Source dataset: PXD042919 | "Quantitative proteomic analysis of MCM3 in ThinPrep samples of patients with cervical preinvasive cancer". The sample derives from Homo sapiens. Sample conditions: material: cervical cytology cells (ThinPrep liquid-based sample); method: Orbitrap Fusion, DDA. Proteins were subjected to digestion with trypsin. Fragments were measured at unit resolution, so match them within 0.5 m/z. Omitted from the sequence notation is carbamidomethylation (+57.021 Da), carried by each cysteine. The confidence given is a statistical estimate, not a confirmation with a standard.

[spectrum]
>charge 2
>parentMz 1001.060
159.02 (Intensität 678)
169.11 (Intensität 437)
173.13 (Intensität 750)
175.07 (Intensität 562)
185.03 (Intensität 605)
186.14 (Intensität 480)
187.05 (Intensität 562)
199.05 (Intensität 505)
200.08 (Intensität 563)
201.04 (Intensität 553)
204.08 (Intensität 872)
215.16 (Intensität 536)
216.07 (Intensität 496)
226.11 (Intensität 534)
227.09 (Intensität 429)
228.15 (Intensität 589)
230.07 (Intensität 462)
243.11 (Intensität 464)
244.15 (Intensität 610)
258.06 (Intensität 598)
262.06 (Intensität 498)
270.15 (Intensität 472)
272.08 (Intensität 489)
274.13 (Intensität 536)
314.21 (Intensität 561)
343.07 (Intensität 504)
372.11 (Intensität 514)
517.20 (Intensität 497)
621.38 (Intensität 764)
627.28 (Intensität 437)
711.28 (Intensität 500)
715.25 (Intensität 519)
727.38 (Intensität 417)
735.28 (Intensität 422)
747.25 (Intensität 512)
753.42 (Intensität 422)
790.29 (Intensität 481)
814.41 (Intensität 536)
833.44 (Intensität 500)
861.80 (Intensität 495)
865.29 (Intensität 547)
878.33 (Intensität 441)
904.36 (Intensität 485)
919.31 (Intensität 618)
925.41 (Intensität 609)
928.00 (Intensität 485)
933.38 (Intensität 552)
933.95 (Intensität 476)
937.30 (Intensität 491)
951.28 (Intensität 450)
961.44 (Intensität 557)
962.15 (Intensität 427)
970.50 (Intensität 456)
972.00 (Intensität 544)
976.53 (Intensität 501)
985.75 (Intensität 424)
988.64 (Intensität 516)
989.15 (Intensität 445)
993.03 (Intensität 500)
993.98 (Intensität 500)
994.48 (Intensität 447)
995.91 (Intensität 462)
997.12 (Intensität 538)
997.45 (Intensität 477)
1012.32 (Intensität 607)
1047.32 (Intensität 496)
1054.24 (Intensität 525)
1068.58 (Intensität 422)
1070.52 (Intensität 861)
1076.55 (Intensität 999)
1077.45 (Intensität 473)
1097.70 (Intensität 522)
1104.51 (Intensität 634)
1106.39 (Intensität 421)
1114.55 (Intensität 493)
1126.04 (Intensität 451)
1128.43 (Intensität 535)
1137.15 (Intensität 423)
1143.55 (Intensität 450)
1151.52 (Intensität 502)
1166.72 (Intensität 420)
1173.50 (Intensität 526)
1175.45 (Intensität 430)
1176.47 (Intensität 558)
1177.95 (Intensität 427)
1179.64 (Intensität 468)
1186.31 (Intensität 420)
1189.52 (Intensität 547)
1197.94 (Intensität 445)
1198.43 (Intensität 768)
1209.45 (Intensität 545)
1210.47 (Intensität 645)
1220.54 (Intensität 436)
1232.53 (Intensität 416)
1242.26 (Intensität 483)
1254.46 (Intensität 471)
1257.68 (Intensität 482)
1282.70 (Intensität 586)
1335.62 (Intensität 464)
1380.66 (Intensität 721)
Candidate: VRLVEVGGDVQLDSVRIF
Posterior probability: 0.90
Calculated mass: 2000.1055 Da
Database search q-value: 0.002
Protein: Galectin-7 (LGALS7, P47929)
Protein positions: 119-136
Precursor neutral mass: 2000.105 Da
Assignments:
* 228.15 = a_2
* 621.38 = y_5
* 753.42 = b_7
* 925.41 = b_9
* 1076.55 = y_9
* 1077.45 = y_9 M+1
* 1380.66 = b_13